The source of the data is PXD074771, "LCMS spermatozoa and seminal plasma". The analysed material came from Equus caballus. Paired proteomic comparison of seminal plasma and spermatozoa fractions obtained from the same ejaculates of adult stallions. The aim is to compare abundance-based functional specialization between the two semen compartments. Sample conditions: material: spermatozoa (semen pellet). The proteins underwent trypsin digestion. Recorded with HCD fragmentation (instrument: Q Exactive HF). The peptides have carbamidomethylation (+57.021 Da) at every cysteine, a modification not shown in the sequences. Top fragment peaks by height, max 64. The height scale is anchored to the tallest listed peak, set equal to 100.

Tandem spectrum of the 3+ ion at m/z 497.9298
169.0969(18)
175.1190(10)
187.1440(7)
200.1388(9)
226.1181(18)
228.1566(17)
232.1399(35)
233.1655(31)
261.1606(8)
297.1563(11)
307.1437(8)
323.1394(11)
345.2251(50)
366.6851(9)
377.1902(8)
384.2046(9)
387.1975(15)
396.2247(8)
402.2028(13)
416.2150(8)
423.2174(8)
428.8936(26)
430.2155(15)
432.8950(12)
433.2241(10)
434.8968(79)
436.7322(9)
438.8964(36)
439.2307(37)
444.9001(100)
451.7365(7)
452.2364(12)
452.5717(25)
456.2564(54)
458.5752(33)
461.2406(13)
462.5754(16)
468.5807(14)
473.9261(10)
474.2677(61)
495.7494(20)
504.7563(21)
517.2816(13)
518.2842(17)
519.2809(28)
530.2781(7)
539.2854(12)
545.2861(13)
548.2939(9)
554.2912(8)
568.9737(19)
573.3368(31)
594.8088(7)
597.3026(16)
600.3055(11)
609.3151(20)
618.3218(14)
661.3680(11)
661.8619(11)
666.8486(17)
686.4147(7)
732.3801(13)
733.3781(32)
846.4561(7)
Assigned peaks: none made
Peptide matches: no peptide assigned